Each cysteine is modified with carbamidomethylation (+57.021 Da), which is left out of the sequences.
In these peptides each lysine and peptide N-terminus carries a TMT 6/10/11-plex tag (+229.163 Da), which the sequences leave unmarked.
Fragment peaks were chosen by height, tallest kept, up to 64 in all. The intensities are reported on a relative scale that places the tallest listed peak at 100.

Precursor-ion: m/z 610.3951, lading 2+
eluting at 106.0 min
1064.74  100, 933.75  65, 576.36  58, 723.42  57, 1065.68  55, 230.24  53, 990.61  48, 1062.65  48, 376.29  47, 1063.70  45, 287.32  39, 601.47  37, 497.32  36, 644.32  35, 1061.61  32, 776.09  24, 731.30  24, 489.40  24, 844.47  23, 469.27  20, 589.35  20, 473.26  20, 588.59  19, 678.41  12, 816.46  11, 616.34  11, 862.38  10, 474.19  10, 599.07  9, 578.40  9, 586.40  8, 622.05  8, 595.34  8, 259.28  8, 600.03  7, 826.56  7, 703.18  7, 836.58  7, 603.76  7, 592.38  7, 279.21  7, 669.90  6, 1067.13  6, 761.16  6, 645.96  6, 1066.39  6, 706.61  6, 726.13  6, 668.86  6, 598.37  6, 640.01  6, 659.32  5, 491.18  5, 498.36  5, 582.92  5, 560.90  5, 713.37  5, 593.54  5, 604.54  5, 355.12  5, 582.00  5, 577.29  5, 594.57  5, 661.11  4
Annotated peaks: 376.29 -> y(1) +K; 489.40 -> y(2) +L; 576.36 -> y(3) +S; 723.42 -> y(4) +F; 836.58 -> y(5) +I; 933.75 -> y(6) +P; 287.32 -> b(1) +G; 497.32 -> b(3) +PI; 644.32 -> b(4) +F; 731.30 -> b(5) +S; 844.47 -> b(6) +L; 713.37 -> b(5)-H2O; 826.56 -> b(6)-H2O; 259.28 -> a(1); 469.27 -> a(3); 616.34 -> a(4); 816.46 -> a(6); 601.47 -> precursor-H2O++; 498.36 -> b(3) 13C; 577.29 -> y(3) 13C
Best match: GPIFSLK
Reliability: 0.99
PTMs: only the fixed ones
Formula: C53[13C]8H100N10[15N]2O13
Theoretical neutral mass: 1218.7742 Da
Precursor mass error: +1.2 ppm
Matched intensity: 43%
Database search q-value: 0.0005
Measured neutral mass: 1218.776 Da
Order not fixed by the main ion series: none

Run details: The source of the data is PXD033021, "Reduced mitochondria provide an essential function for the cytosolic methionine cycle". organism=Paratrimastix pyriformis. Conditions of this sample: material: cells; tmt channels: differential centrifugation subcellular fractions (LOPIT). Digest: trypsin. Setup: Orbitrap Fusion, CID. Expect fragment mass errors of up to 0.5 m/z.